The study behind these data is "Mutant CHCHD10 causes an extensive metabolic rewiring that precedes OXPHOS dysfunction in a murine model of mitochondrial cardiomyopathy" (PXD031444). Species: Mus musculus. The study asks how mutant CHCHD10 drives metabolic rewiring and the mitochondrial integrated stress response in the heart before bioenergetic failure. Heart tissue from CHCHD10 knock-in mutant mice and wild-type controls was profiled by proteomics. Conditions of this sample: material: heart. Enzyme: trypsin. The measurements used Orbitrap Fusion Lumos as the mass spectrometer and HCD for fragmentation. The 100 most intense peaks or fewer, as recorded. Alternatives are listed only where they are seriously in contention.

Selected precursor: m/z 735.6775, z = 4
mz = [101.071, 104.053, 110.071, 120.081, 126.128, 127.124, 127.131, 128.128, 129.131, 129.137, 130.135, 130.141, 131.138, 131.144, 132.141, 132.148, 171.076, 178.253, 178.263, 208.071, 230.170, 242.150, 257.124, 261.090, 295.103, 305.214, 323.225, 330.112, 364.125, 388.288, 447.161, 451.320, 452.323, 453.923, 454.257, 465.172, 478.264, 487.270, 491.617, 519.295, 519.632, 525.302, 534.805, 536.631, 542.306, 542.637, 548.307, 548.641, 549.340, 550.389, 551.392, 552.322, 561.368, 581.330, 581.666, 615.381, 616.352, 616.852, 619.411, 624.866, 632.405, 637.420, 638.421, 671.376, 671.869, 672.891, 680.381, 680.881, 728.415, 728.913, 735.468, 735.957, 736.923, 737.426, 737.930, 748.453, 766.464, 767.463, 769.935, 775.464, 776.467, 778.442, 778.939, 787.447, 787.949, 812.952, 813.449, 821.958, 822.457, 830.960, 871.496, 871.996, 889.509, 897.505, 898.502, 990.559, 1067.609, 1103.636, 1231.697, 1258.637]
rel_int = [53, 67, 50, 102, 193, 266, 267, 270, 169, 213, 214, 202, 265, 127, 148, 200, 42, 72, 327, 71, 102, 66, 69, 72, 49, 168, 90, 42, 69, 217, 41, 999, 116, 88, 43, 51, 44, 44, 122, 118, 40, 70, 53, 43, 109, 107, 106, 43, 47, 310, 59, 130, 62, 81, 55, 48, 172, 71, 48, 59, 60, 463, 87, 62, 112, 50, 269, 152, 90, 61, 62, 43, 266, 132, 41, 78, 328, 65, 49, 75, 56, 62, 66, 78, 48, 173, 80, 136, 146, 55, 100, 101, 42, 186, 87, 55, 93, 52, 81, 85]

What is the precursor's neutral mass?
Mass (neutral) 2938.681 Da, computed as (m/z − 1.00728) × 4.

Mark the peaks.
[(451.320, "y_1 +K[+304.2071]"), (550.389, "y_2 +V"), (637.420, "y_3 +S"), (766.464, "y_4 +E"), (897.505, "y_5 +M"), (1067.609, "y_7 +GL"), (561.368, "b_2 +QK[+304.2071]"), (632.405, "b_3 +A"), (889.509, "b_5 +QE"), (990.559, "b_6 +T"), (1103.636, "b_7 +L"), (552.322, "b_7++"), (1231.697, "b_8 +Q"), (616.352, "b_8++"), (680.381, "b_9++ +Q"), (787.447, "b_11++ +LT"), (830.960, "b_12++ +S"), (619.411, "y_3-H2O"), (748.453, "y_4-H2O"), (525.302, "y_7-H2O++"), (615.381, "b_3-NH3"), (871.496, "b_5-H2O"), (487.270, "b_6-NH3++"), (671.376, "b_9-H2O++"), (671.869, "b_9-NH3++"), (728.415, "b_10-NH3++"), (778.442, "b_11-H2O++"), (778.939, "b_11-NH3++"), (821.958, "b_12-H2O++"), (101.071, "a_1"), (242.150, "int. LQ"), (257.124, "int. QQ"), (261.090, "int. ME"), (104.053, "M immonium"), (305.214, "tag ion"), (126.128, "reporter ion"), (127.124, "reporter ion"), (127.131, "reporter ion"), (128.128, "reporter ion"), (129.131, "reporter ion"), (129.137, "reporter ion"), (130.135, "reporter ion"), (130.141, "reporter ion"), (131.138, "reporter ion"), (131.144, "reporter ion"), (132.141, "reporter ion"), (132.148, "reporter ion"), (452.323, "y_1 13C"), (551.392, "y_2 13C"), (616.852, "b_8++ 13C"), (638.421, "y_3 13C"), (680.881, "b_9++ 13C"), (728.913, "b_10-NH3++ 13C"), (767.463, "y_4 13C"), (787.949, "b_11++ 13C"), (822.457, "b_12-H2O++ 13C"), (898.502, "y_5 13C")]

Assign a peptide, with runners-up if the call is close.
QK[+304.2071]AQETLQQLTSVLGLMESVK[+304.2071]
Confidence in the match: confident

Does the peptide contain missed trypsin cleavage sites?
1 skipped, after K2.